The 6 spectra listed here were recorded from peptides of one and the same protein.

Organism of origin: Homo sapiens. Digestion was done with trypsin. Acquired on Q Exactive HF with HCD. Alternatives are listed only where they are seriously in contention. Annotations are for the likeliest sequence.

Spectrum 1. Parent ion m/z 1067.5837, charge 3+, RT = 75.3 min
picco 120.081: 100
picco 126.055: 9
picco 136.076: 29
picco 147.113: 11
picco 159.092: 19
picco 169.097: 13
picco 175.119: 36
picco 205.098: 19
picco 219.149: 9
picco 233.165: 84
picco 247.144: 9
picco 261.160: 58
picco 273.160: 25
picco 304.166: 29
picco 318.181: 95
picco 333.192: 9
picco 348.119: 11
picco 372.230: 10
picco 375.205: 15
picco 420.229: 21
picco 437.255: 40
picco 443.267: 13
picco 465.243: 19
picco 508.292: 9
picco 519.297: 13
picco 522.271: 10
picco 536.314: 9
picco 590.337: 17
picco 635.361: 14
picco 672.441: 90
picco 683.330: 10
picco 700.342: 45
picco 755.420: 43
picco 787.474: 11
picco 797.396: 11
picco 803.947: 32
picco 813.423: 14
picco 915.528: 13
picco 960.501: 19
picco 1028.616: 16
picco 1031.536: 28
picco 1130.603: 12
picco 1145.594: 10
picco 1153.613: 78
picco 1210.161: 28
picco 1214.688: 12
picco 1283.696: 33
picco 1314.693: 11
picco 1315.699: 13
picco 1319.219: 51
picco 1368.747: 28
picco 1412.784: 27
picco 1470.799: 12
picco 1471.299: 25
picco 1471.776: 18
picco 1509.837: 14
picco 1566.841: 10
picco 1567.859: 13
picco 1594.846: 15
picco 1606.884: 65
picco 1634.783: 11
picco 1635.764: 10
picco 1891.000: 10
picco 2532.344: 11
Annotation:
120.081,imm(F)
136.076,imm(Y)
175.119,y1
205.098,int GF
219.149,int FV-CO
233.165,a2
247.144,int FV
261.160,b2
304.166,int GFV
318.181,b3
375.205,int GFVA
437.255,a4
465.243,b4
635.361,b6
672.441,y6
700.342,int PYRGPE
755.420,y14^2
787.474,y7
803.947,y15^2
915.528,y8
1028.616,y9
1153.613,y21^2
1210.161,y22^2
1214.688,y11
1283.696,y23^2
1319.219,y24^2
1368.747,b12
1412.784,y13
1470.799,y27^2
1471.299,y27^2+i
1509.837,y14
1594.846,b14
1606.884,y15
Sequences that fit:
- FLGFVAFLPYRGPEPPPTGELQDSILALR (99%)

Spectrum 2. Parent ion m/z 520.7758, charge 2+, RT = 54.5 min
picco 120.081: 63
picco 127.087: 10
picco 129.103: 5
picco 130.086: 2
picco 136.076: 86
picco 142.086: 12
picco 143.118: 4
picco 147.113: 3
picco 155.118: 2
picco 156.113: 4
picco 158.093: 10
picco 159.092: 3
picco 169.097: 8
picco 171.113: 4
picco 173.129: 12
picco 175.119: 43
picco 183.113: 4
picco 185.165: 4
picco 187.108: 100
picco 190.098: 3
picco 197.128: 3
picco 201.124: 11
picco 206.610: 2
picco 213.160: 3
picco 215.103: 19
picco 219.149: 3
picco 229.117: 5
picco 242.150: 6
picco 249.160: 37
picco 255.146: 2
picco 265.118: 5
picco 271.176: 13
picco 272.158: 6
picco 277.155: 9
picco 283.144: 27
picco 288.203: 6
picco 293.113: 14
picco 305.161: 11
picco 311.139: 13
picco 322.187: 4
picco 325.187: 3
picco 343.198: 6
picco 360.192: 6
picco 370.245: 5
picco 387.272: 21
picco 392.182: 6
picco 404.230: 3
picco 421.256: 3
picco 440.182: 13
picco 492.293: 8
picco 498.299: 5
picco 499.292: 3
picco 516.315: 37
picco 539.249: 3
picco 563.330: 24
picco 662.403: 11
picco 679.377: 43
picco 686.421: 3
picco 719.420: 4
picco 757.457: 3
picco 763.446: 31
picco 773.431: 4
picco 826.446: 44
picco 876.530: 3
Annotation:
120.081,imm(F)
136.076,imm(Y)
158.093,y1-NH3
175.119,y1
185.165,int VL-CO
187.108,a2
201.124,int EV-CO
213.160,int VL
215.103,b2
229.117,int EV
265.118,int YE-CO
271.176,y2-NH3
283.144,int FY-CO
288.203,y2
293.113,int YE
311.139,int FY
370.245,y3-NH3
387.272,y3
392.182,int YEV
440.182,int FYE
498.299,y4-H2O
499.292,y4-NH3
516.315,y4
539.249,int VFYE
679.377,y5
826.446,y6
Sequences that fit:
- DVFYEVLR (99%)
Probable second peptide in the scan: YLTVAAVFR (2+, m/z 520.30): b2 277.155, y2 322.187, y3 421.256, y4 492.293, y5 563.330, y6 662.403, y7 763.446, y8 876.530

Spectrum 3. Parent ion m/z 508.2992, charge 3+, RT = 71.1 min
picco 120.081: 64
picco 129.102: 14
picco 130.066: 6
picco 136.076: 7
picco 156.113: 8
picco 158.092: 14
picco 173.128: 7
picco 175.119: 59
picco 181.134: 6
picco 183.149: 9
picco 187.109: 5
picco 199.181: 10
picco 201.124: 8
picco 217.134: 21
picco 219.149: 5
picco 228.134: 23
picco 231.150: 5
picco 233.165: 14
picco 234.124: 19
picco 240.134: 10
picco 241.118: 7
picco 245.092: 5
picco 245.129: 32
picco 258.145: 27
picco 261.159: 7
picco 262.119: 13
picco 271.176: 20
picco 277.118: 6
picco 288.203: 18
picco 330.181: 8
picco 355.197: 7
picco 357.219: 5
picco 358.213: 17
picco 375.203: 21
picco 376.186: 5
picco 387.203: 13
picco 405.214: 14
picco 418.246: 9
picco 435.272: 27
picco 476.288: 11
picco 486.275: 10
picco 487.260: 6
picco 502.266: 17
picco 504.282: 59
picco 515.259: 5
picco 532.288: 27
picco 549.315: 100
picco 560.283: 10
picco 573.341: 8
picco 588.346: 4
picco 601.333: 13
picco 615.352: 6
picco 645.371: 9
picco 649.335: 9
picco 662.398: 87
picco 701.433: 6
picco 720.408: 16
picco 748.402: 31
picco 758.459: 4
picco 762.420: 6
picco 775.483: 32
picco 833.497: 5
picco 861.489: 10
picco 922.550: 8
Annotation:
120.081,imm(F)
158.092,y1-NH3
175.119,y1
217.134,int PF-CO
228.134,int LN
233.165,int FL-CO
234.124,int NF-CO
240.134,b2-H2O
241.118,b2-NH3
245.129,int PF
258.145,b2
261.159,int FL
262.119,int NF
271.176,y2-NH3
277.118,int EF
288.203,y2
358.213,int PFL
375.203,int LNF
376.186,int EFV
387.203,b3-H2O
405.214,b3
418.246,y3-NH3
435.272,y3
476.288,a4
486.275,b4-H2O
487.260,b4-NH3
504.282,b4
532.288,y4-NH3
549.315,y4
573.341,a5
601.333,b5
645.371,y5-NH3
662.398,y5
720.408,a6
748.402,b6
758.459,y6-NH3
775.483,y6
833.497,a7
861.489,b7
922.550,y7
Sequences that fit:
- KEFVPFLLNFLR (99%)

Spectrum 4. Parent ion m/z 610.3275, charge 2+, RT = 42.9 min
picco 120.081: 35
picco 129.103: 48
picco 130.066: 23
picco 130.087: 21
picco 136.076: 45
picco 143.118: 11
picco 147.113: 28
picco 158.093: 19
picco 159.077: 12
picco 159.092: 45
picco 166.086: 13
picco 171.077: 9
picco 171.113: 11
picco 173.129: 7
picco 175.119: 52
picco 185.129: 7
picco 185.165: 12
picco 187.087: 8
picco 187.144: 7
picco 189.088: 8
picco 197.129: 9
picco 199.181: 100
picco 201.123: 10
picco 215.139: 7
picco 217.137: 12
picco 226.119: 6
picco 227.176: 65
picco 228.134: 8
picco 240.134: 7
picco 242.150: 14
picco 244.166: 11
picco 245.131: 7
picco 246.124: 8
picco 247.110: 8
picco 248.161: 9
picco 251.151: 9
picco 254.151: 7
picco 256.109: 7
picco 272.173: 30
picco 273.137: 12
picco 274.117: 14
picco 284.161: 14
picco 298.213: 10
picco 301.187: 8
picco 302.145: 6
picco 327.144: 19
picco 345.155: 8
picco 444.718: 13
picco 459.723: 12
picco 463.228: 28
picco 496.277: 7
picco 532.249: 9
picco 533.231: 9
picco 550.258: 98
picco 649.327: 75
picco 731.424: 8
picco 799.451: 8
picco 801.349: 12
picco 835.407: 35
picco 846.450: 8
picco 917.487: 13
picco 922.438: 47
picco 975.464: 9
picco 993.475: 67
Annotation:
158.093,y1-NH3
159.077,int AS
159.092,imm(W)
175.119,y1
185.129,int LA
199.181,a2
227.176,b2
246.124,int SW-CO
256.109,int SW-H2O
274.117,int SW
298.213,b3
302.145,y3-NH3
327.144,int ASW-H2O
345.155,int ASW
463.228,y5
532.249,y6-H2O
533.231,y6-NH3
550.258,y6
649.327,y7
835.407,y8
922.438,y9
975.464,y10-H2O
993.475,y10
Sequences that fit:
- LLASWVSGSSGR (99%)

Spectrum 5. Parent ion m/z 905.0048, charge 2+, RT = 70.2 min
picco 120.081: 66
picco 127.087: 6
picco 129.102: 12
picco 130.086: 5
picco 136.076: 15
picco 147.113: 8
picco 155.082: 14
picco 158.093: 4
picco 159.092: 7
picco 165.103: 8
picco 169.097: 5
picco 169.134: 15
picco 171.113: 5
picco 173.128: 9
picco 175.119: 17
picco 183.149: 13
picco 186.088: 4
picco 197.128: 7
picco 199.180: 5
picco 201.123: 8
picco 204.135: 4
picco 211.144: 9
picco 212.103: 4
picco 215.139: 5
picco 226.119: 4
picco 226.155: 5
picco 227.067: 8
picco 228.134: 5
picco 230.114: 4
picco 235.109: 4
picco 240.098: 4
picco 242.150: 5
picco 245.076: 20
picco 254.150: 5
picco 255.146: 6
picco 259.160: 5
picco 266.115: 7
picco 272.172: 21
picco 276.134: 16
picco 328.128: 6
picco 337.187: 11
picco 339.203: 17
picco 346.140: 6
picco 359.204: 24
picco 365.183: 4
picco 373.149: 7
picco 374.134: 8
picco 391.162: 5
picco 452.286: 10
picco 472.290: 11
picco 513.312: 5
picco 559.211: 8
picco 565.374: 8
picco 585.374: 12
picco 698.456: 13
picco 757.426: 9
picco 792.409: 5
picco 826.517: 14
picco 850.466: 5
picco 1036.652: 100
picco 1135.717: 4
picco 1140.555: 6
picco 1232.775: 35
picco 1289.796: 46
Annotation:
120.081,imm(F)
127.087,int GP-CO
155.082,int GP
158.093,y1-NH3
169.134,int PV-CO
173.128,int LS-CO
175.119,y1
183.149,int PL-CO
186.088,int QG
197.128,int PV
201.123,int LS
211.144,int PL
227.067,b2-H2O
242.150,int LQ
245.076,b2
254.150,int GPV
255.146,y2-NH3
272.172,y2
276.134,int FQ
339.203,int PLQ
359.204,y3
374.134,b3-H2O
391.162,int DFQ
452.286,int PLQL
472.290,y4
559.211,b5-H2O
565.374,int PLQLL
585.374,y5
698.456,y6
826.517,y7
1036.652,y9
1135.717,y10
1232.775,y11
1289.796,y12
Sequences that fit:
- EDFQGPVPLQLLLSPR (99%)

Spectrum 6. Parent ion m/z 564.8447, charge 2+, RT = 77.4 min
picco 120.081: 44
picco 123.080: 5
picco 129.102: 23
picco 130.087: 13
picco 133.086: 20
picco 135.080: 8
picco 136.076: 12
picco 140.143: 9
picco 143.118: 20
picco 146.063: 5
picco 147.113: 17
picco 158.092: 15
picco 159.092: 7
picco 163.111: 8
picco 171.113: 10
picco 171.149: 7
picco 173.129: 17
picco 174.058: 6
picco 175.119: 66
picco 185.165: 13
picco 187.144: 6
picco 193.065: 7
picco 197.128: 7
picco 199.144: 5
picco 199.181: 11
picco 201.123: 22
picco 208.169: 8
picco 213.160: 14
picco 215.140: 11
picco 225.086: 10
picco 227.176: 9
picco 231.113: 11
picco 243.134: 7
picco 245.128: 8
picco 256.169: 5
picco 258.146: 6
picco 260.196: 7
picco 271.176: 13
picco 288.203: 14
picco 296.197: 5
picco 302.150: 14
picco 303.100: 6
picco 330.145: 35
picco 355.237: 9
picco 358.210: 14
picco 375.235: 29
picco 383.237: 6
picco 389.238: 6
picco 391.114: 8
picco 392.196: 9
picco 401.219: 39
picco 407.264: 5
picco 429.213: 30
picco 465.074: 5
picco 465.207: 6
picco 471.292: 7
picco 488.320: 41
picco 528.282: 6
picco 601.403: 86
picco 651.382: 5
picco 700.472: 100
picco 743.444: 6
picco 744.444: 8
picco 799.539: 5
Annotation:
120.081,imm(F)
143.118,int AV-CO
158.092,y1-NH3
171.113,int AV
171.149,int VV-CO
173.129,int LS-CO
175.119,y1
185.165,int VL-CO
199.144,int VV
199.181,int LL-CO
201.123,int LS
213.160,int VL
227.176,int LL
231.113,a2
271.176,y2-NH3
288.203,y2
302.150,a3
330.145,b3
358.210,y3-NH3
375.235,y3
401.219,a4
429.213,b4
471.292,y4-NH3
488.320,y4
528.282,b5
601.403,y5
700.472,y6
799.539,y7
Sequences that fit:
- [-17.0265]-QFAVVLLSLR (99%)

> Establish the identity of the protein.
Codanin-1 (CDAN1, Q8IWY9).

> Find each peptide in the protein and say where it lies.
KEFVPFLLNFLR (47-58), DVFYEVLR (457-464), QFAVVLLSLR (625-634), FLGFVAFLPYRGPEPPPTGELQDSILALR (639-667), LLASWVSGSSGR (808-819), EDFQGPVPLQLLLSPR (1123-1138).

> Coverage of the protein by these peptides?
87 of 1227 residues; coverage 7%.